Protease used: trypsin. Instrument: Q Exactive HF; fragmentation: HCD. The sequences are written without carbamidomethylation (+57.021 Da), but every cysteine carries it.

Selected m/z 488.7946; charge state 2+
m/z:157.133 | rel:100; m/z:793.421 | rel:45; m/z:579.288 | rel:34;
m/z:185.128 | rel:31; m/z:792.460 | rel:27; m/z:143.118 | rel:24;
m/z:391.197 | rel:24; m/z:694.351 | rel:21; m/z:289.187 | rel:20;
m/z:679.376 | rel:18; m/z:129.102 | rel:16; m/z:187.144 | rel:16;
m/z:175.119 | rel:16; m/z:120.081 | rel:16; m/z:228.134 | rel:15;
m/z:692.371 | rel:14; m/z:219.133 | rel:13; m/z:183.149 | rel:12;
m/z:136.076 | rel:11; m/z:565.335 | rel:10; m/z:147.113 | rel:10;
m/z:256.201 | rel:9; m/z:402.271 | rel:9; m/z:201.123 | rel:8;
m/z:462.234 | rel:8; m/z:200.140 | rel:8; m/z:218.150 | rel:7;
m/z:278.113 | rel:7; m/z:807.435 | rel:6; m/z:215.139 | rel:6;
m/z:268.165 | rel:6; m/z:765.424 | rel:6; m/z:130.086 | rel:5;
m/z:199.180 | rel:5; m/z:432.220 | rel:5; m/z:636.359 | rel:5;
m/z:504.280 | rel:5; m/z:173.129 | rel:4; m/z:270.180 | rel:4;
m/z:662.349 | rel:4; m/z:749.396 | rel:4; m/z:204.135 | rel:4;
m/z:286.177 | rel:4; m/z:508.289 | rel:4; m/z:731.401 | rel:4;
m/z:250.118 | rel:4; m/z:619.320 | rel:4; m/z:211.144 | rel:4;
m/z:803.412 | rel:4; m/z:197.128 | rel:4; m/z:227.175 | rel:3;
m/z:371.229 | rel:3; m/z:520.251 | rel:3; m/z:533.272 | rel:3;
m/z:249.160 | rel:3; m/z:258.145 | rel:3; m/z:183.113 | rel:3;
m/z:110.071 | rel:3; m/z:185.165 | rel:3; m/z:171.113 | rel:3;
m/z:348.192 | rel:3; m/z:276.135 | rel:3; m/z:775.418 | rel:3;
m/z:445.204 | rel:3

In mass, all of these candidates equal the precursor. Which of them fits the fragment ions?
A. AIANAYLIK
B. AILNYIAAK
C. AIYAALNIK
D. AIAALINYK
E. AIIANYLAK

B fits best.

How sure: 0.99
Peak labels:
129.102: y1-H2O
130.086: y1-NH3
136.076: imm. Y
147.113: y1
157.133: a2
185.128: b2
200.140: y2-H2O
201.123: y2-NH3
218.150: y2
289.187: y3
348.192: internal YIA
391.197: internal LNY
402.271: y4
462.234: internal NYIA
504.280: internal ILNY
565.335: y5
662.349: y6-NH3
679.376: y6
792.460: y7